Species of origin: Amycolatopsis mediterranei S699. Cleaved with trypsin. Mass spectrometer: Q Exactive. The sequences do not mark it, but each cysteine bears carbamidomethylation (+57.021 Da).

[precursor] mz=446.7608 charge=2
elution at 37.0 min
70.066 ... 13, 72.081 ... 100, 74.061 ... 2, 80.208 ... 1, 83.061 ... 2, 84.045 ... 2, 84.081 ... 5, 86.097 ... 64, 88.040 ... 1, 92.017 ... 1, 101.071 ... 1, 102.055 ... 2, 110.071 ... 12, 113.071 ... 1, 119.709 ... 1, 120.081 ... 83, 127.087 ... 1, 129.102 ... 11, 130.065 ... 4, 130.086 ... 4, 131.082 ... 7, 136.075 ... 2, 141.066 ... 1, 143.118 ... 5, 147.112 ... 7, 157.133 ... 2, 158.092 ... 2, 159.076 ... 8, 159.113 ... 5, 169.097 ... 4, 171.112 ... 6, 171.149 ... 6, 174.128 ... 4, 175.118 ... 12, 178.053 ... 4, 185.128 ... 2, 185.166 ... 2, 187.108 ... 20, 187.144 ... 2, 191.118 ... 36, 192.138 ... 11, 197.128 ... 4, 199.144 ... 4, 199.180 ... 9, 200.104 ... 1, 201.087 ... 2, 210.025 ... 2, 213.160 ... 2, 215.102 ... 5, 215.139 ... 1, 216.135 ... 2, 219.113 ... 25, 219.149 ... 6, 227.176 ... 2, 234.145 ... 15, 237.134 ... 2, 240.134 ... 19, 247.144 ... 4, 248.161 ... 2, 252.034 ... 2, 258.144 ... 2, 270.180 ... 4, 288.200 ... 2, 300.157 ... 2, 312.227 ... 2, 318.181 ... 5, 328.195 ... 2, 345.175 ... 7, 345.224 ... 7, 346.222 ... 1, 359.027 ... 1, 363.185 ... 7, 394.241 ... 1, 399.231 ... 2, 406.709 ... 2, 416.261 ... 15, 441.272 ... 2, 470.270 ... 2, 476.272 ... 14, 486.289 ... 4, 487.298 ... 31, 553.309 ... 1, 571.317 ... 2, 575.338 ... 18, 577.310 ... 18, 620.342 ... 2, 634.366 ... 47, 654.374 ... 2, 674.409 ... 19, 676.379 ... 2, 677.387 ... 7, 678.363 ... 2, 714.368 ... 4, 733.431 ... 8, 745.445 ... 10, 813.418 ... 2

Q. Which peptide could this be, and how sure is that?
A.
1. FAVVLESK	confident

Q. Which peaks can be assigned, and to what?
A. 147.112 [y1], 234.145 [y2], 363.185 [y3], 476.272 [y4], 575.338 [y5], 674.409 [y6], 745.445 [y7], 219.113 [b2], 318.181 [b3], 129.102 [y1-H2O], 130.086 [y1-NH3], 216.135 [y2-H2O], 345.175 [y3-H2O], 191.118 [a2], 143.118 [int(AV-CO)], 171.112 [int(AV)], 171.149 [int(VV-CO)], 185.166 [int(VL-CO)], 199.144 [int(VV)], 213.160 [int(VL)], 270.180 [int(AVV)], 312.227 [int(VVL)], 441.272 [int(VVLE)], 72.081 [immonium V], 84.045 [immonium E-H2O], 84.081 [immonium K-NH3], 86.097 [immonium L/I], 102.055 [immonium E], 120.081 [immonium F]
Looks chimeric with: ASVFAAGLR/2 at m/z 446.26, with 159.076 [b2], 175.118 [y1], 258.144 [b3], 345.224 [y3], 416.261 [y4], 487.298 [y5], 634.366 [y6], 733.431 [y7]